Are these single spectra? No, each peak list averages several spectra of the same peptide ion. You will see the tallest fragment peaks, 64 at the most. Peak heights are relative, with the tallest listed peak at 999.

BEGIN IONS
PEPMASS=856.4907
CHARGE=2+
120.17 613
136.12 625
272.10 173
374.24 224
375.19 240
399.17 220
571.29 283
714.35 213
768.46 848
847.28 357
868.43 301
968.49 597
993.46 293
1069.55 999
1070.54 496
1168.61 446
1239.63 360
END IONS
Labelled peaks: imm(Y) (136.12); y8 (768.46); precursor-H2O++ (847.28); y10 (968.49); y11 (1069.55); y11 isotope (1070.54); y12 (1168.61); y13 (1239.63)
Assignment: VLPYAVTSLASPAPAVR 90%
PTMs: none
Formula: C79H130N20O22
Theoretical neutral mass: 1710.9669 Da
Explained intensity: 65%
Residues the ladder does not order: V1-Y4, S8-L9, A10-R17

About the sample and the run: The sample was prepared from Zea mays. These are HCD spectra. Low-resolution MS/MS; allow 0.5 m/z on fragment masses.